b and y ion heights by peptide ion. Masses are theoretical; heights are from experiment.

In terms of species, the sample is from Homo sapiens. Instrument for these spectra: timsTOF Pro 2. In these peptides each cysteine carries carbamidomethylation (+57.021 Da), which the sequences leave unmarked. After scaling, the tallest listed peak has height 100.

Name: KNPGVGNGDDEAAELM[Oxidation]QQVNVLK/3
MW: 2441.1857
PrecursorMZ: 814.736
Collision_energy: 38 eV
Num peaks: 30
260.197 45 y2+
359.265 13 y3+
473.308 29 y4+
488.268 70 y8++
496.288 57 b5+
542.239 46 b11++
544.810 53 y9++
572.377 100 y5+
577.757 79 b12++
613.276 16 b13++
667.352 49 b7+
677.797 46 b14++
680.369 51 y12++
700.435 47 y6+
724.374 54 b8+
734.339 40 b15++
828.494 34 y7+
839.401 21 b9+
871.886 42 b17++
935.915 36 b18++
954.428 44 b10+
975.529 63 y8+
1042.471 48 b20++
1083.470 34 b11+
1088.613 25 y9+
1092.005 25 b21++
1154.507 59 b12+
1217.656 44 y10+
1225.544 41 b13+
1354.587 24 b14+

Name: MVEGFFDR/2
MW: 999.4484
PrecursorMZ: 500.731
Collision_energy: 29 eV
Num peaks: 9
231.116 15 b2+
290.146 38 y2+
360.159 32 b3+
417.180 38 b4+
437.214 33 y3+
584.283 36 y4+
641.304 100 y5+
770.347 95 y6+
869.415 23 y7+

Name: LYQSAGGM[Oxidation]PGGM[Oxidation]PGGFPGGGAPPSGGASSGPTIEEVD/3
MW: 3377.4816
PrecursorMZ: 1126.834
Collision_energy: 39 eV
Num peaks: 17
233.113 49 y2+
491.198 86 y4+
563.282 68 b5+
604.282 95 y5+
802.383 44 y7+
824.361 62 b8+
859.404 100 y8+
946.436 35 y9+
978.435 59 b10+
1033.468 47 y10+
1035.456 29 b11+
1182.492 58 b12+
1218.548 62 y13+
1499.686 72 y16+
1540.656 32 b16+
1570.723 58 y17+
1684.766 47 y19+

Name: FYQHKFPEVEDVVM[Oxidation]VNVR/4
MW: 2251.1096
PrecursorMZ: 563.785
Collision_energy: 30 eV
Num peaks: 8
388.230 61 y3+
487.299 46 y4+
576.257 73 b4+
634.334 34 y5+
710.830 62 b11++
760.364 61 b12++
883.416 100 b14++
1077.515 28 b8+

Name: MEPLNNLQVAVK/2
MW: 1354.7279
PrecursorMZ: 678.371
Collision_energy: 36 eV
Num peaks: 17
261.090 37 b2+
317.218 44 y3+
358.143 100 b3+
416.287 45 y4+
471.227 52 b4+
544.345 58 y5+
657.429 51 y6+
699.313 37 b6+
771.472 53 y7+
812.397 29 b7+
885.515 47 y8+
940.456 22 b8+
998.599 33 y9+
1039.524 18 b9+
1095.652 57 y10+
1110.561 38 b10+
1224.695 48 y11+

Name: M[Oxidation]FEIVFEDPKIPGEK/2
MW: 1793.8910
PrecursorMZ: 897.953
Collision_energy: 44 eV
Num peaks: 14
295.111 85 b2+
424.154 55 b3+
430.230 100 y4+
537.238 97 b4+
636.306 66 b5+
768.461 89 y7+
783.375 56 b6+
883.488 84 y8+
1012.531 80 y9+
1027.444 55 b8+
1159.599 86 y10+
1258.668 75 y11+
1365.676 50 b11+
1500.794 47 y13+

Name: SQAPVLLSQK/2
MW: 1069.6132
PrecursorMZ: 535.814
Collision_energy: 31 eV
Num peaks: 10
287.135 17 b3+
362.203 29 y3+
475.287 38 y4+
588.372 27 y5+
596.340 26 b6+
687.440 34 y6+
709.424 21 b7+
784.493 100 y7+
796.456 31 b8+
855.530 76 y8+

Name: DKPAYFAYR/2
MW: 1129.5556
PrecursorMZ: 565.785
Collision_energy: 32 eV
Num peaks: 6
338.182 49 y2+
409.219 35 y3+
556.288 35 y4+
719.351 42 y5+
790.388 51 y6+
887.441 100 y7+

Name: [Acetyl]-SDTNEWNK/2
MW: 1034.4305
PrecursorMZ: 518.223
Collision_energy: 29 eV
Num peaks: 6
245.077 44 b2+
346.124 45 b3+
690.321 100 y5+
775.289 19 b6+
791.368 100 y6+
889.332 38 b7+

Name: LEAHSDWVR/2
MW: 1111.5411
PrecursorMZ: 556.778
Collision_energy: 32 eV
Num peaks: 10
451.230 96 b4+
460.267 88 y3+
538.262 83 b5+
575.294 27 y4+
653.289 83 b6+
662.326 100 y5+
799.385 50 y6+
870.422 99 y7+
938.437 100 b8+
999.464 69 y8+